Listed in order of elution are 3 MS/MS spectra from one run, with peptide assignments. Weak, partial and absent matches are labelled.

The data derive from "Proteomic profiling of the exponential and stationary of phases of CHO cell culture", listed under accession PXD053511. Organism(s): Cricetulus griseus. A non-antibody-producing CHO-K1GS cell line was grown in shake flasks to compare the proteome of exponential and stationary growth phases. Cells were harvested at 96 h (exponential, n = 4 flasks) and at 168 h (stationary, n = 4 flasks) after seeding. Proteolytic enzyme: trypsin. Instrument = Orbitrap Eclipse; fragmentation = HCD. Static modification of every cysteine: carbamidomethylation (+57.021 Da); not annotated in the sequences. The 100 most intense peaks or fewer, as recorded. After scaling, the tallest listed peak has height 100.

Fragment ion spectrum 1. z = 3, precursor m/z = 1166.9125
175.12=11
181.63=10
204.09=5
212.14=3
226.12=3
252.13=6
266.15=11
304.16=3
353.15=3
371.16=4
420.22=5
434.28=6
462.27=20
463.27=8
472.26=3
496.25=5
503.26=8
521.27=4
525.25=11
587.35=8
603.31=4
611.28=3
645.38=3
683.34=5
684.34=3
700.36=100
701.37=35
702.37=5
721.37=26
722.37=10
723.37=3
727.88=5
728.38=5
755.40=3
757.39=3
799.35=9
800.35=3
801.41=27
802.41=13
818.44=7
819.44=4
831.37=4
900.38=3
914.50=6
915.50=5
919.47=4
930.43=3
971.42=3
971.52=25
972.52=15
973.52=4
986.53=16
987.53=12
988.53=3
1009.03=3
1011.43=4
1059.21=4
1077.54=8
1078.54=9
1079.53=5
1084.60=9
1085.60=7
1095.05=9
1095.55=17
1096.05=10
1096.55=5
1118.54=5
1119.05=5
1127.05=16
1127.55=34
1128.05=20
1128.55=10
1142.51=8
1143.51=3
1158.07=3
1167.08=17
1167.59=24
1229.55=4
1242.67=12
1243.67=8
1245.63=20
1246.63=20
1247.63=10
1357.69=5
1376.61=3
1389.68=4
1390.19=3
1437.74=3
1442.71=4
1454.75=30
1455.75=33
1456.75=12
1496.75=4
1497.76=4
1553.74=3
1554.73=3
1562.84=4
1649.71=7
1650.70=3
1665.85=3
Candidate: GAMPPAPVPTGTPAPPGPATM[+15.9949]MPDGTLGLTPPTTER isolated at M+1
Confidence in the match: 0.70
Runners-up: GAMPPAPVPTGTPAPP[+15.9949]GPATMMPDGTLGLTPPTTER isolated at M+1 [0.10]; GAMPPAPVPTGTPAPPGP[+15.9949]ATMMPDGTLGLTPPTTER isolated at M+1 [0.10]; GAMPPAPVPTGTPAPPGPATMM[+15.9949]PDGTLGLTPPTTER isolated at M+1 [0.05]
Protein: Non-POU domain-containing octamer-binding protein (Nono, A0A8C2L8F1); Neutral mass: 3497.716 Da (M+1 peak)
Assignments (top candidate): 175.12 y1+ | 304.16 y2+ | 603.31 y5+ | 700.36 y6+ | 801.41 y7+ | 914.50 y8+ | 971.52 y9+ | 1084.60 y10+ | 1242.67 y12+ | 1357.69 y13+ | 1454.75 y14+ | 727.88 y14++ | 1127.05 y22++ | 525.25 b6+ | 721.37 b8+ | 919.47 b10+ | 1077.54 b12+ | 1245.63 b14+ | 1496.75 b17+ | 683.34 y6-NH3+ | 1095.05 y22-CH4SO++ | 1118.54 y22-NH3++ | 226.12 int GPA | 252.13 int PPG | 266.15 int PPA | 371.16 int PDGT | 420.22 int PAPPG | 462.27 int PPAPV | 521.27 int PPGPAT | 463.27 int PPAPV isotope | 684.34 y6-NH3+ isotope | 701.37 y6+ isotope | 702.37 y6+ 2nd isotope | 722.37 b8+ isotope | 723.37 b8+ 2nd isotope | 728.38 y14++ isotope | 802.41 y7+ isotope | 915.50 y8+ isotope | 972.52 y9+ isotope | 973.52 y9+ 2nd isotope | 1078.54 b12+ isotope | 1085.60 y10+ isotope | 1095.55 y22-CH4SO++ isotope | 1096.05 y22-CH4SO++ 2nd isotope | 1096.55 y22-CH4SO++ 3rd isotope | 1119.05 y22-NH3++ isotope | 1127.55 y22++ isotope | 1128.05 y22++ 2nd isotope | 1128.55 y22++ 3rd isotope | 1243.67 y12+ isotope | 1246.63 b14+ isotope | 1247.63 b14+ 2nd isotope | 1455.75 y14+ isotope | 1456.75 y14+ 2nd isotope | 1497.76 b17+ isotope

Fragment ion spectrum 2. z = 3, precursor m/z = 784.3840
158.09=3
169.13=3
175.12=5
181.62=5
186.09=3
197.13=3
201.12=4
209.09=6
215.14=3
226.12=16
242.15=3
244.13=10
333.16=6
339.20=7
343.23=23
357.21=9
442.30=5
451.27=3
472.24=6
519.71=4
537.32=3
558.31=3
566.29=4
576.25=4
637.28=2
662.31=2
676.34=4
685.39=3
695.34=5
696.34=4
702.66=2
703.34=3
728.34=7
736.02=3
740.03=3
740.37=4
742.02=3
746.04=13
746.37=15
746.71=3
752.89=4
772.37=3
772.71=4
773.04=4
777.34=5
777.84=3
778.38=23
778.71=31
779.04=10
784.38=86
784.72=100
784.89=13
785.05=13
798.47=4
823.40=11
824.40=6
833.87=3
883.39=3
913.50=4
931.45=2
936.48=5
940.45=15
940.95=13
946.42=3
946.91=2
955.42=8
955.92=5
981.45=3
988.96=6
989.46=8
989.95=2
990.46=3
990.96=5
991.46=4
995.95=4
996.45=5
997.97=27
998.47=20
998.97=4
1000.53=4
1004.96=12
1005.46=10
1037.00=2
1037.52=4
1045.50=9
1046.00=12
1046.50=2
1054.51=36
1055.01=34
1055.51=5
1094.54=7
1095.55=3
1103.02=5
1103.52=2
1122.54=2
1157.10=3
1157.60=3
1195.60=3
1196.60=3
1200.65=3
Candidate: DKLDGNELDLSLSDLNEVPVK with a calcium ion in place of two protons (+37.947 Da); the site is not settled
Confidence in the match: 0.90
Neutral mass: 2350.130 Da
Assignments: 343.23 y3+ | 442.30 y4+ | 685.39 y6+ | 798.47 y7+ | 913.50 y8+ | 1000.53 y9+ | 1200.65 y11+ | 940.45 y17++ | 997.97 y18++ | 1054.51 y19++ | 703.34 y19+++ | 746.04 y20+++ | 244.13 b2+ | 357.21 b3+ | 472.24 b4+ | 519.71 b9++ | 576.25 b10++ | 777.34 b14++ | 955.42 b17++ | 1004.96 b18++ | 1103.02 b20++ | 931.45 y17-H2O++ | 988.96 y18-H2O++ | 989.46 y18-NH3++ | 1045.50 y19-H2O++ | 226.12 b2-H2O+ | 339.20 b3-H2O+ | 946.42 b17-H2O++ | 995.95 b18-H2O++ | 778.38 prec-H2O+++ | 784.38 prec+++ | 169.13 int VP-CO | 197.13 int VP | 201.12 int LS | 746.37 y20+++ isotope | 746.71 y20+++ 2nd isotope | 777.84 b14++ isotope | 778.71 prec-H2O+++ isotope | 779.04 prec-H2O+++ 2nd isotope | 784.72 prec+++ isotope | 785.05 prec+++ 2nd isotope | 940.95 y17++ isotope | 946.91 b17-H2O++ isotope | 955.92 b17++ isotope | 989.95 y18-NH3++ isotope | 990.46 y18-NH3++ 2nd isotope | 990.96 y18-NH3++ 3rd isotope | 996.45 b18-H2O++ isotope | 998.47 y18++ isotope | 998.97 y18++ 2nd isotope | 1005.46 b18++ isotope | 1046.00 y19-H2O++ isotope | 1046.50 y19-H2O++ 2nd isotope | 1055.01 y19++ isotope | 1055.51 y19++ 2nd isotope | 1103.52 b20++ isotope

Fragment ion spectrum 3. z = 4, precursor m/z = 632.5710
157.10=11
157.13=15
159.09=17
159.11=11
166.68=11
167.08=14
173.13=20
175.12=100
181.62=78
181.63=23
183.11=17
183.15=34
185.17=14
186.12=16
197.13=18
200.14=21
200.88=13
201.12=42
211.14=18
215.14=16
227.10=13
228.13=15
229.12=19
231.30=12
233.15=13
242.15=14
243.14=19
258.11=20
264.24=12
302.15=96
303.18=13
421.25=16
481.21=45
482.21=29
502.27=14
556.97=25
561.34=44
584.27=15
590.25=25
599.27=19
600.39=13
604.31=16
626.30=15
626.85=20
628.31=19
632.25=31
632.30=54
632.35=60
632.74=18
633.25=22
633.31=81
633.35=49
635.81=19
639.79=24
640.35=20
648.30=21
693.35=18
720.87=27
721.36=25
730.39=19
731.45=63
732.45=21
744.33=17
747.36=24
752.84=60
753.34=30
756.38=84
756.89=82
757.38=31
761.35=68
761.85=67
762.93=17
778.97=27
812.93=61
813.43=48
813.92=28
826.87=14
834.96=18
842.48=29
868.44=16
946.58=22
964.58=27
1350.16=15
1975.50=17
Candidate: QEIFQEQLAAVPEFQGLGPLFK with a calcium ion in place of two protons (+37.947 Da) (unlocalised)
Confidence in the match: 0.40
Runners-up: anything else [0.60]
Neutral mass: 2526.255 Da
Assignments: 561.34 y5+ | 731.45 y7+ | 635.81 y11++ | 720.87 y13++ | 756.38 y14++ | 812.93 y15++ | 258.11 b2+ | 842.48 y8-NH3+ | 868.44 y16-NH3++ | 628.31 prec-NH3++++ | 228.13 int GLG | 242.15 int AAV | 732.45 y7+ isotope | 756.89 y14++ isotope | 757.38 y14++ 2nd isotope | 813.43 y15++ isotope | 813.92 y15++ 2nd isotope